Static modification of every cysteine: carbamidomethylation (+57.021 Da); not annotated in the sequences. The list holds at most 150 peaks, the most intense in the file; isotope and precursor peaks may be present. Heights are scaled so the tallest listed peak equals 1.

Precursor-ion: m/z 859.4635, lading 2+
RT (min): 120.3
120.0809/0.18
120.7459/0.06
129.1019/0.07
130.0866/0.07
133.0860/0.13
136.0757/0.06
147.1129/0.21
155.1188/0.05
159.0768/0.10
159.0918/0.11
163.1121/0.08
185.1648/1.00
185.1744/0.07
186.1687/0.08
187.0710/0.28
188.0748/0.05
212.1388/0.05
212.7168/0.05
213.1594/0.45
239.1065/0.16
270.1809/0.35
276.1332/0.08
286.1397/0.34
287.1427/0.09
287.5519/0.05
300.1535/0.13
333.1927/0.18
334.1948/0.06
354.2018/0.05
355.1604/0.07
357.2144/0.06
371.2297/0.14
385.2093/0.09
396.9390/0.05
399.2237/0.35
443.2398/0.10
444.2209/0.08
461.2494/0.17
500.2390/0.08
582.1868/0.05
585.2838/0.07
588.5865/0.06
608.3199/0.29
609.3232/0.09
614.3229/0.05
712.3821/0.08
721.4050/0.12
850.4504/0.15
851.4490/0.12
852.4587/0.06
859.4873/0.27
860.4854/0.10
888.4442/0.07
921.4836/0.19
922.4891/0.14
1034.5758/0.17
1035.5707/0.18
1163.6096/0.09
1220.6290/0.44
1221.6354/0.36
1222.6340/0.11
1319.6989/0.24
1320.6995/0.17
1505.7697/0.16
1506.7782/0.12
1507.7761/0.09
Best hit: LVGEVGELAELFQWK (confident, 99%)
Formula: C81H124N18O23 | Precursor mass error: +2.2 ppm | Share of listed intensity explained: 81% | Bond coverage: 13 of 14 | Organism: Homo sapiens | Observed mass: 1716.912 Da
Ions assigned: 185.1648 is a2; 213.1594 is b2; 1220.6290 is y10; 1221.6354 is y10 isotope; 399.2237 is b4; 270.1809 is b3; 286.1397 is internal-VGE; 608.3199 is y4; 187.0710 is internal-GE; 1319.6989 is y11; 147.1129 is y1; 921.4836 is y7; 120.0809 is imm. F; 333.1927 is y2; 1035.5707 is y8 isotope; 461.2494 is y3; 1034.5758 is y8; 1320.6995 is y11 isotope; 1505.7697 is y13; 850.4504 is y6; 371.2297 is a4; 922.4891 is y7 isotope; 300.1535 is internal-GEL; 1506.7782 is y13 isotope; 721.4050 is y5; 851.4490 is y6 isotope; 1222.6340 is y10 2nd isotope; 159.0918 is imm. W; 443.2398 is y3-18; 159.0768 is internal-GE-28; 287.1427 is internal-VGE isotope; 385.2093 is internal-VGEV; 609.3232 is y4 isotope; 1163.6096 is y9; 1507.7761 is y13 2nd isotope; 186.1687 is a2 isotope; 444.2209 is y3-17; 276.1332 is internal-FQ; 129.1019 is y1-18; 130.0866 is y1-17; 852.4587 is y6 2nd isotope; 334.1948 is y2 isotope; 188.0748 is internal-GE isotope

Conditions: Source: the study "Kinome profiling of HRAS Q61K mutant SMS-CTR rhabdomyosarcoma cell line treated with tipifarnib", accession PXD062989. Taxonomy: Homo sapiens. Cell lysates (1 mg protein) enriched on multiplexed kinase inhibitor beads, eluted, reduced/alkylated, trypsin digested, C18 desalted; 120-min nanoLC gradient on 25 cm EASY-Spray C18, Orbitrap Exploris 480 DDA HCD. Sample conditions: strain: SMS-CTR; material: rhabdomyosarcoma cell line; genotype: HRAS Q61K mutant; extract: multiplexed kinase inhibitor bead enrichment. Proteolytic enzyme: trypsin. MS/MS fragmentation: HCD.